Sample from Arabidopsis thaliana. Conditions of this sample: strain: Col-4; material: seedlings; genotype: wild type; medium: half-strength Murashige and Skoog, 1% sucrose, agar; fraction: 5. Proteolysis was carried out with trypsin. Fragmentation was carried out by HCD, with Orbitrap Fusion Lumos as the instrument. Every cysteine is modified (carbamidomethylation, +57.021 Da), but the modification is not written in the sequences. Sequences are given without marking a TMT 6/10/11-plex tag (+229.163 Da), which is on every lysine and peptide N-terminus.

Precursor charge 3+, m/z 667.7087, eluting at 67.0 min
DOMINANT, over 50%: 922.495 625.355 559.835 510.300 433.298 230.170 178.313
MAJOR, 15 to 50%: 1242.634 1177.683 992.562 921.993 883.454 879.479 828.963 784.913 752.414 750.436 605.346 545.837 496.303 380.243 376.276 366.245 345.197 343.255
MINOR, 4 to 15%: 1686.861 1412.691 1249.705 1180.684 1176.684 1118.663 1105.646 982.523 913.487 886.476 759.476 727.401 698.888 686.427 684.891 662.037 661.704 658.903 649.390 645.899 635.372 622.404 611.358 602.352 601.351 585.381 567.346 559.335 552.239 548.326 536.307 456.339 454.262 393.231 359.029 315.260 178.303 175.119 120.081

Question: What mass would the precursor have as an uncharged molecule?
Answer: The calculation (m/z − 1.00728) × 3 returns 2000.104 Da.

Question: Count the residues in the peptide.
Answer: Length: 12 residues.

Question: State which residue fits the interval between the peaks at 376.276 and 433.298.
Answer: Peak-to-peak difference 57.022; matches glycine (G), residue mass 57.021.

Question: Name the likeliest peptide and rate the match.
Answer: DGKPYVMFGDGK, 99%

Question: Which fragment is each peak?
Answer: 230.170 [intact tag] | 433.298 [y2] | 559.835 [b6++] | 625.355 [b7++] | 510.300 [b5++] | 605.346 [y4] | 752.414 [y5] | 883.454 [y6] | 784.913 [b10++] | 828.963 [y11++] | 380.243 [b3++] | 1242.634 [y9] | 376.276 [y1] | 345.197 [b1] | 698.888 [b8++] | 759.476 [b3] | 120.081 [imm F] | 727.401 [b9++] | 548.326 [y3] | 982.523 [y7] | 662.037 [precursor-NH3+++] | 1249.705 [b7] | 661.704 [precursor-H2O+++] | 1118.663 [b6]
Another precursor seems to contribute: LIETICK, 2+, precursor 667.91. Ions: 456.339 [b2] | 536.307 [y2] | 585.381 [b3] | 649.390 [y3] | 686.427 [b4] | 750.436 [y4] | 879.479 [y5] | 992.562 [y6]